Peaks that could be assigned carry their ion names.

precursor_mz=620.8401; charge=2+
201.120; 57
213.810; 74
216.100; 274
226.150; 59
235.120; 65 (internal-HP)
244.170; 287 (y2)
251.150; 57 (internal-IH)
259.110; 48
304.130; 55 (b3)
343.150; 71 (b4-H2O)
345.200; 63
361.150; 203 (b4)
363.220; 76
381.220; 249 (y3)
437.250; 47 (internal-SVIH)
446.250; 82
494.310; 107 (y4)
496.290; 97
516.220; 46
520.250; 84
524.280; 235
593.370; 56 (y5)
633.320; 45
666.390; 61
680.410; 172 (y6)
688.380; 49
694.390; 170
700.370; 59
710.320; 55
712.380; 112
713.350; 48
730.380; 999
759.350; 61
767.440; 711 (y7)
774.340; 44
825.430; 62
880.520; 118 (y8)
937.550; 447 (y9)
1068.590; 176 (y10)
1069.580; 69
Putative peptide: TAMGISSVIHPK (confidence 0.99)
Modified residues: none | Elemental formula: C54H93N15O16S | Calculated mass: 1239.6645 Da | Intensity explained: 48% | Bonds covered: 9 of 11 | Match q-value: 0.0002 | Source protein: Oxygen-dependent coproporphyrinogen-III oxidase, mitochondrial (Cpox, Q3B7D0) | Residues: 228-239 | Species: Rattus norvegicus | Stretches of unproven order: T1-A2, P11-K12

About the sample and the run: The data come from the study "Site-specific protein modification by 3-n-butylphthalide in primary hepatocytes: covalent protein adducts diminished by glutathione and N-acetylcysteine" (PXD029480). Sample origin: Rattus norvegicus. Digestion enzyme: trypsin. Spectra were acquired on Q Exactive HF-X.